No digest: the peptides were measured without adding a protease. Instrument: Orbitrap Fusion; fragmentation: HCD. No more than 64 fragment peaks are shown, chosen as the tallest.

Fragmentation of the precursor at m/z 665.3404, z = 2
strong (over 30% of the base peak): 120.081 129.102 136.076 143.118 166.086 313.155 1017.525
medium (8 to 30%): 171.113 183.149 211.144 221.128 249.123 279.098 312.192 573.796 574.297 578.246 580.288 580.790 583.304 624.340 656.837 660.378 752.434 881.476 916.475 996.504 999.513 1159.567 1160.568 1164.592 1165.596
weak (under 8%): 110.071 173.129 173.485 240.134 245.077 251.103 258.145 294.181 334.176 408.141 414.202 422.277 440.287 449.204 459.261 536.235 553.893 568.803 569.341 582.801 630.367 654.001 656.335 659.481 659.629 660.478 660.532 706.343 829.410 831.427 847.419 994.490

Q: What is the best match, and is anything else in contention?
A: GLYDEKPLTFF (very high, 99%)

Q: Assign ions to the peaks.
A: immonium F (120.081); immonium Y (136.076); a2 (143.118); y1 (166.086); b2 (171.113); int(PL-CO) (183.149); int(PL) (211.144); int(TF-CO) (221.128); int(EK-H2O) (240.134); int(DE) (245.077); int(TF) (249.123); int(YD-CO) (251.103); int(EK) (258.145); int(YD) (279.098); int(PLT-H2O) (294.181); int(PLT) (312.192); y2 (313.155); b3 (334.176); int(YDE) (408.141); y3 (414.202); int(KPLT) (440.287); b4 (449.204); int(PLTF) (459.261); int(YDEK) (536.235); b10-H2O²⁺ (573.796); b5 (578.246); y9²⁺ (580.288); y9²⁺ isotope (580.790); b10²⁺ (582.801); y5 (624.340); parent-H2O²⁺ (656.335); b6 (706.343); y6 (752.434); y7 (881.476); b8 (916.475); y8 (996.504); b9-H2O (999.513); b9 (1017.525); y9 (1159.567); y9 isotope (1160.568); b10 (1164.592); b10 isotope (1165.596)

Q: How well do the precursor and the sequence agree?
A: The calculated m/z equals 665.3399; accordingly, the error equals +0.7 ppm.

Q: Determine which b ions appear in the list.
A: b2, b3, b4, b5, b6, b8, b9 and b10.

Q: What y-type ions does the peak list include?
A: y1, y2, y3, y5, y6, y7, y8 and y9.

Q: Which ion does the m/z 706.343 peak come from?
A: m/z 706.343 is identified as b6, representing the first 6 residues (GLYDEK), charge 1+.